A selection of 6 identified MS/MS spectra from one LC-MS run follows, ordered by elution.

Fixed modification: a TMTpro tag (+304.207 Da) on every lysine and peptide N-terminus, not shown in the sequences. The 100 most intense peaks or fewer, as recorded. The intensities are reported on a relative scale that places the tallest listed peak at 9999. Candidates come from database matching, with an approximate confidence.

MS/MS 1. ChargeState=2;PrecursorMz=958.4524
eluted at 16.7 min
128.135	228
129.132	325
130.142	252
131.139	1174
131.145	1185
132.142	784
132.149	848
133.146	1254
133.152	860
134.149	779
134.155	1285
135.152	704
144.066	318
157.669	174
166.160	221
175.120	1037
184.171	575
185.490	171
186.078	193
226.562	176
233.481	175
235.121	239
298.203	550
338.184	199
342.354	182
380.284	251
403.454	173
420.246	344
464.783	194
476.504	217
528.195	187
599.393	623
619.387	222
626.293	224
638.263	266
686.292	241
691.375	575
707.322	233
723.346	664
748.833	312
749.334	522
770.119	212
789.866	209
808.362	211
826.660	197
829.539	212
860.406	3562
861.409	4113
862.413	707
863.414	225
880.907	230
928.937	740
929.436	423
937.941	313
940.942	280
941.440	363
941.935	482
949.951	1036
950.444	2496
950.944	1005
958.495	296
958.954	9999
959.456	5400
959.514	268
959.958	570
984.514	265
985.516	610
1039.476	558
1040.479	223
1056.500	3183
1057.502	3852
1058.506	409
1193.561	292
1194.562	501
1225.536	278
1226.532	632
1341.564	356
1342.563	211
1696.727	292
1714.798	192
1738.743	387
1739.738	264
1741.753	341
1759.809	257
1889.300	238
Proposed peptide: DRDYSDHPSGGSYR
Match confidence: confident, 99%
Formula: C74[13C]7H119N23[15N]2O29; Precursor error: +6.3 ppm
Labelled peaks: {"1057.502": "b6 iso1", "860.406": "y8", "1056.500": "b6", "134.155": "reporter", "133.146": "reporter", "131.145": "reporter", "131.139": "reporter", "175.120": "y1", "133.152": "reporter", "132.149": "reporter", "132.142": "reporter", "134.149": "reporter", "135.152": "reporter", "723.346": "y7", "691.375": "b3", "1039.476": "b6-NH3", "749.334": "y13²⁺ iso1", "1058.506": "b6 iso2", "420.246": "b1", "129.132": "reporter", "748.833": "y13²⁺", "1193.561": "b7", "1225.536": "y11", "130.142": "reporter", "128.135": "reporter", "626.293": "y6", "1040.479": "b6-NH3 iso1", "789.866": "b12²⁺", "338.184": "y2"}

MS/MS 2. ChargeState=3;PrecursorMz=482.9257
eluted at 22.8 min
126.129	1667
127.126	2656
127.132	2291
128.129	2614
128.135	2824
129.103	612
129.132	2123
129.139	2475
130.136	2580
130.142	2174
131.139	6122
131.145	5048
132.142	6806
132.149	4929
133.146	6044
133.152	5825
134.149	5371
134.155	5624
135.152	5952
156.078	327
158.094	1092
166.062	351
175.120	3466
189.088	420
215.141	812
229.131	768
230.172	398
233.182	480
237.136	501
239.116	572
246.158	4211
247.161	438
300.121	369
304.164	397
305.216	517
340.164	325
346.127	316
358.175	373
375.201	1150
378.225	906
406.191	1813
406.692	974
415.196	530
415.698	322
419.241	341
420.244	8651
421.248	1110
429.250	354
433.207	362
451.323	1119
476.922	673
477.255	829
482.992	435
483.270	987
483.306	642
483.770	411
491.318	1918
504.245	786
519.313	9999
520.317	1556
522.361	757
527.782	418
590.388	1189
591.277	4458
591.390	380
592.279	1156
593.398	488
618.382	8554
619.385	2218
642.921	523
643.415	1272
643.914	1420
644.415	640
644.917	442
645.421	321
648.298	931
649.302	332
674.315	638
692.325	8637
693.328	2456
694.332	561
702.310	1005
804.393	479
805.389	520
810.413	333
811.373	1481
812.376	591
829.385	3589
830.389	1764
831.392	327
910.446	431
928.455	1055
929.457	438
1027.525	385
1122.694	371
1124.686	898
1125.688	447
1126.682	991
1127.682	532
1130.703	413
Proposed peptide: DVVHTSEEAR
Match confidence: confident, 99%
Formula: C54[13C]7H100N16[15N]2O22; Precursor error: +8.1 ppm; Protein's organism: Mus musculus
Labelled peaks: {"519.313": "b2", "420.244": "b1", "692.325": "y6", "618.382": "b3", "132.142": "reporter", "131.139": "reporter", "133.146": "reporter", "135.152": "reporter", "133.152": "reporter", "134.155": "reporter", "134.149": "reporter", "131.145": "reporter", "132.149": "reporter", "591.277": "y5", "246.158": "y2", "829.385": "y7", "175.120": "y1", "128.135": "reporter", "127.126": "reporter", "128.129": "reporter", "130.136": "reporter", "129.139": "reporter", "693.328": "y6 iso1", "127.132": "reporter", "619.385": "b3 iso1", "130.142": "reporter", "129.132": "reporter", "491.318": "a2", "406.191": "y7-H2O²⁺", "830.389": "y7 iso1", "126.129": "reporter", "520.317": "b2 iso1", "811.373": "y7-H2O", "590.388": "a3", "592.279": "y5 iso1", "375.201": "y3", "421.248": "b1 iso1", "158.094": "y1-NH3", "928.455": "y8", "406.692": "y7-H2O²⁺ iso1", "378.225": "b4²⁺", "477.255": "prec-H2O³⁺ iso1", "504.245": "y4", "229.131": "y2-NH3", "476.922": "prec-H2O³⁺", "674.315": "y6-H2O", "812.376": "y7-H2O iso1", "239.116": "HT internal", "694.332": "y6 iso2", "415.196": "y7²⁺", "305.216": "whole tag", "237.136": "VH internal", "929.457": "y8 iso1", "247.161": "y2 iso1", "910.446": "y8-H2O", "189.088": "TS internal", "527.782": "b7-H2O²⁺", "1027.525": "y9", "591.390": "a3 iso1", "358.175": "y3-NH3", "831.392": "y7 iso2", "415.698": "y7²⁺ iso1", "346.127": "SEE internal"}

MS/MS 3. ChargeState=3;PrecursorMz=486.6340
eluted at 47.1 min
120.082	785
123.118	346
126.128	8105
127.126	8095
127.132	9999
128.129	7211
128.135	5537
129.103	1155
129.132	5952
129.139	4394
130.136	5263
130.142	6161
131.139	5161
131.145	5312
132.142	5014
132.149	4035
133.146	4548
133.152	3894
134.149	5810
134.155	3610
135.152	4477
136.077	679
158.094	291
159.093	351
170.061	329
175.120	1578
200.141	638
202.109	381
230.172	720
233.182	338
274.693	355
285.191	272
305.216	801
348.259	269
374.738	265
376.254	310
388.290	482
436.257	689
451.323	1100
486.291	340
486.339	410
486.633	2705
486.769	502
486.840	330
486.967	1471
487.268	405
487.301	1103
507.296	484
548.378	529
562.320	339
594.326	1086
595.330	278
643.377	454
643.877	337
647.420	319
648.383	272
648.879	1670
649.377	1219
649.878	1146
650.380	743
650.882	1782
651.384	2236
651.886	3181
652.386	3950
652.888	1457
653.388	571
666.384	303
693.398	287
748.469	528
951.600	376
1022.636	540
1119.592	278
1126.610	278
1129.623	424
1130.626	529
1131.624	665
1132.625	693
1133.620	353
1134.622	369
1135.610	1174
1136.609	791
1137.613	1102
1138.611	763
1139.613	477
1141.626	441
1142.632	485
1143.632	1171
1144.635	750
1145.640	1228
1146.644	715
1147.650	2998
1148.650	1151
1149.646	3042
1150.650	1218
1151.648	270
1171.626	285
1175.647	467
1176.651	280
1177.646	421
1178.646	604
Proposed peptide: MASVTGKR
Match confidence: probable, 90%
Formula: C50[13C]14H114N14[15N]4O17S; Precursor error: +8.3 ppm; Protein's organism: Mus musculus
Labelled peaks: {"127.132": "reporter", "126.128": "reporter", "127.126": "reporter", "128.129": "reporter", "130.142": "reporter", "129.132": "reporter", "134.149": "reporter", "128.135": "reporter", "131.145": "reporter", "130.136": "reporter", "131.139": "reporter", "132.142": "reporter", "133.146": "reporter", "135.152": "reporter", "129.139": "reporter", "132.149": "reporter", "133.152": "reporter", "134.155": "reporter", "486.633": "prec³⁺", "175.120": "y1", "486.967": "prec³⁺ iso1", "487.301": "prec³⁺ iso2", "594.326": "b3", "305.216": "whole tag", "436.257": "b1", "1022.636": "y7", "748.469": "y4-NH3", "507.296": "b2", "951.600": "y6", "647.420": "y3-NH3", "158.094": "y1-NH3", "693.398": "b4", "595.330": "b3 iso1", "374.738": "y4-NH3²⁺"}

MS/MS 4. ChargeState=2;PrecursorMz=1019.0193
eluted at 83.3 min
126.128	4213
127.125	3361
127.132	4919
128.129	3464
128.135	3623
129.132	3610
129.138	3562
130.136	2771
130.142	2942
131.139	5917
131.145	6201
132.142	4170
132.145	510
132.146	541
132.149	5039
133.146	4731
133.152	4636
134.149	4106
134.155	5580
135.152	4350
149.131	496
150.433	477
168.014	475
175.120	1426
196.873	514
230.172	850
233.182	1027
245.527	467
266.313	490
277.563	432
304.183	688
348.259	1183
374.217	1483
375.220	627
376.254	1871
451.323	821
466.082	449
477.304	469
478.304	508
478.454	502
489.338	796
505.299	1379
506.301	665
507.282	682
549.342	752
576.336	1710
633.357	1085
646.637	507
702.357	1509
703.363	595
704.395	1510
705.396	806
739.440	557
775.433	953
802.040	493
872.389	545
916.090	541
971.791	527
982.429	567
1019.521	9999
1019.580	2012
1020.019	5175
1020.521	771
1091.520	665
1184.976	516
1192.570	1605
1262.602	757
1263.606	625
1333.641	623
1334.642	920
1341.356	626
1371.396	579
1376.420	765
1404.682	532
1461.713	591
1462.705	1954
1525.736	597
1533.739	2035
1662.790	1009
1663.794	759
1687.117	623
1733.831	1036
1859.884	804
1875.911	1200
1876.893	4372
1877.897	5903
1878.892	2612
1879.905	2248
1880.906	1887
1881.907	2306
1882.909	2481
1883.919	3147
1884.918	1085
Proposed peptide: AEAGAAATTASEAGAEAGAR
Match confidence: probable, 90%
Formula: C76[13C]7H138N24[15N]2O33; Precursor error: +7.1 ppm; Protein's organism: Mus musculus
Labelled peaks: {"131.145": "reporter", "131.139": "reporter", "134.155": "reporter", "132.149": "reporter", "127.132": "reporter", "133.146": "reporter", "133.152": "reporter", "135.152": "reporter", "126.128": "reporter", "132.142": "reporter", "134.149": "reporter", "128.135": "reporter", "129.132": "reporter", "129.138": "reporter", "128.129": "reporter", "127.125": "reporter", "130.142": "reporter", "130.136": "reporter", "376.254": "b1", "576.336": "b3", "704.395": "b5", "702.357": "y8", "374.217": "y4", "175.120": "y1", "505.299": "b2", "348.259": "a1", "633.357": "b4", "775.433": "b6", "1334.642": "y15 iso1", "705.396": "b5 iso1", "1262.602": "y14", "506.301": "b2 iso1", "375.220": "y4 iso1", "1263.606": "y14 iso1", "1333.641": "y15", "703.363": "y8 iso1", "1461.713": "y17", "132.146": "reporter", "1404.682": "y16", "132.145": "reporter", "477.304": "a2"}

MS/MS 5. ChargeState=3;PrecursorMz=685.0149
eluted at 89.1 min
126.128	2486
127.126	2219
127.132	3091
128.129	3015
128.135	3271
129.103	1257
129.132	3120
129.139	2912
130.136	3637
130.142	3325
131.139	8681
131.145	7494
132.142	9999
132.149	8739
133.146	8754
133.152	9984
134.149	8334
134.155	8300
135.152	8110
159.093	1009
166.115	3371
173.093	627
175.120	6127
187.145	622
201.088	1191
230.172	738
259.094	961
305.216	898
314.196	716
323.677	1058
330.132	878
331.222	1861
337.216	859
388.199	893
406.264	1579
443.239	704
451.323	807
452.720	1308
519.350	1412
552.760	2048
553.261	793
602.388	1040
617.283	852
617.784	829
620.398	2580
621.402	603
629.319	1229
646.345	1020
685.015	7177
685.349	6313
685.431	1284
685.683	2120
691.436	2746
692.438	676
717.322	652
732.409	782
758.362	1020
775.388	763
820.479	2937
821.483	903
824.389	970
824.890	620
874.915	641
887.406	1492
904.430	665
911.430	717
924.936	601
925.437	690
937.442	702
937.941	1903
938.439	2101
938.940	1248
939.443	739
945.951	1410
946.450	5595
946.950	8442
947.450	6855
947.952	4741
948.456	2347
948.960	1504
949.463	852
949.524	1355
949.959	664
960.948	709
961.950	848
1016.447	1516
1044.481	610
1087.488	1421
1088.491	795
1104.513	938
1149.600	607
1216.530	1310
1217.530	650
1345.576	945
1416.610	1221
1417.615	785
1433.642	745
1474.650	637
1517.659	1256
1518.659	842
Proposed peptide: TLTAEEAEEEWERR
Match confidence: confident, 99%
Formula: C81[13C]7H138N22[15N]2O32; Precursor error: +7.0 ppm; Protein's organism: Mus musculus
Labelled peaks: {"132.142": "reporter", "133.152": "reporter", "133.146": "reporter", "132.149": "reporter", "131.139": "reporter", "134.149": "reporter", "134.155": "reporter", "135.152": "reporter", "131.145": "reporter", "685.015": "prec³⁺", "685.349": "prec³⁺ iso1", "175.120": "y1", "130.136": "reporter", "166.115": "y2²⁺", "130.142": "reporter", "128.135": "reporter", "129.132": "reporter", "127.132": "reporter", "128.129": "reporter", "820.479": "b5", "129.139": "reporter", "691.436": "b4", "620.398": "b3", "126.128": "reporter", "127.126": "reporter", "685.683": "prec³⁺ iso2", "552.760": "y8²⁺", "331.222": "y2", "406.264": "b1", "1016.447": "y7-NH3", "887.406": "y6-NH3", "1087.488": "y8-NH3", "519.350": "b2", "949.524": "b6", "1216.530": "y9-NH3", "452.720": "y6²⁺", "1517.659": "y12-NH3", "629.319": "y4-NH3", "1416.610": "y11-NH3", "201.088": "AE internal", "323.677": "y4²⁺", "602.388": "b3-H2O", "646.345": "y4", "758.362": "y5-NH3", "159.093": "W immonium", "824.389": "y13²⁺", "259.094": "EE internal", "1345.576": "y10-NH3", "1104.513": "y8", "821.483": "b5 iso1", "305.216": "whole tag", "388.199": "y5²⁺", "330.132": "AEE internal", "617.283": "y9²⁺", "1518.659": "y12-NH3 iso1", "617.784": "y9²⁺ iso1", "1088.491": "y8-NH3 iso1", "553.261": "y8²⁺ iso1", "1417.615": "y11-NH3 iso1", "775.388": "y5", "1433.642": "y11", "314.196": "y2-NH3", "443.239": "y3-NH3", "692.438": "b4 iso1", "904.430": "y6", "717.322": "y11²⁺", "1217.530": "y9-NH3 iso1", "173.093": "TA internal", "824.890": "y13²⁺ iso1", "1149.600": "b8", "621.402": "b3 iso1"}

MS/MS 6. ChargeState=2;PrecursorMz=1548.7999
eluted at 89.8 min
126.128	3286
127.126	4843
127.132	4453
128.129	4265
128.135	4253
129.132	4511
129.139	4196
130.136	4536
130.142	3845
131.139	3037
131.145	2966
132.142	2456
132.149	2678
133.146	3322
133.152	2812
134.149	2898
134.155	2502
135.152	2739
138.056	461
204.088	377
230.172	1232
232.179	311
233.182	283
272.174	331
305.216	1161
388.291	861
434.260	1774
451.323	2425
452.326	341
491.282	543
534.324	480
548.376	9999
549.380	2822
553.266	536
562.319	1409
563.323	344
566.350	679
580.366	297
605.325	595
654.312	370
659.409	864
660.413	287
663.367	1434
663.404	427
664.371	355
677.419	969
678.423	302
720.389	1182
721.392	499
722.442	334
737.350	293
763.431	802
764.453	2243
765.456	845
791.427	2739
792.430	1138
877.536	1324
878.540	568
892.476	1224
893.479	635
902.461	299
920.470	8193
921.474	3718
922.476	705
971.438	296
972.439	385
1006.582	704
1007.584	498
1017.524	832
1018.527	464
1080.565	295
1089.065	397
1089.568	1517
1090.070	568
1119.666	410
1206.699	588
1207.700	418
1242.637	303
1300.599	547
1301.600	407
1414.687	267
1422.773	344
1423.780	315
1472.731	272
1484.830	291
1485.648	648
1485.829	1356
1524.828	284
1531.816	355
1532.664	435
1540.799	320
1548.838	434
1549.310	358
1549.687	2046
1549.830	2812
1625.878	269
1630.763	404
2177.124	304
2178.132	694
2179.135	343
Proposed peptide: EGATGAEPPQTETTSESLELSEPK
Match confidence: confident, 99%
Formula: C119[13C]14H216N28[15N]4O51; Precursor error: +6.8 ppm; Protein's organism: Mus musculus
Labelled peaks: {"548.376": "y2", "920.470": "b7", "127.126": "reporter", "130.136": "reporter", "129.132": "reporter", "127.132": "reporter", "128.129": "reporter", "128.135": "reporter", "129.139": "reporter", "130.142": "reporter", "921.474": "b7 iso1", "133.146": "reporter", "126.128": "reporter", "131.139": "reporter", "131.145": "reporter", "134.149": "reporter", "549.380": "y2 iso1", "133.152": "reporter", "135.152": "reporter", "791.427": "b6", "132.149": "reporter", "134.155": "reporter", "132.142": "reporter", "451.323": "y1", "764.453": "y4", "434.260": "b1", "663.367": "b4", "562.319": "b3", "877.536": "y5", "892.476": "a7", "720.389": "b5", "305.216": "whole tag", "792.430": "b6 iso1", "677.419": "y3", "659.409": "y3-H2O", "765.456": "y4 iso1", "1017.524": "b8", "763.431": "a6", "922.476": "b7 iso2", "1006.582": "y6", "2178.132": "y17 iso1", "893.479": "a7 iso1", "1206.699": "y8", "878.540": "y5 iso1", "491.282": "b2", "553.266": "PPQTE internal", "721.392": "b5 iso1", "1007.584": "y6 iso1", "534.324": "a3", "1018.527": "b8 iso1", "1207.700": "y8 iso1", "1119.666": "y7", "1089.065": "y17²⁺", "654.312": "PPQTET internal", "664.371": "b4 iso1", "563.323": "b3 iso1", "1422.773": "y10", "2179.135": "y17 iso2", "452.326": "y1 iso1", "1423.780": "y10 iso1", "2177.124": "y17", "1242.637": "b10", "678.423": "y3 iso1", "902.461": "b7-H2O", "660.413": "y3-H2O iso1", "1472.731": "b12"}

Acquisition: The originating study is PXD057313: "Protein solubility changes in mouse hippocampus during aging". Species of origin: Mus musculus. Recorded for this sample: run type: fraction series; material: hippocampus; fraction: 15. The peptides come from proteins digested with trypsin. The peptide ions were fragmented by HCD; the mass spectrometer was Orbitrap Exploris 480.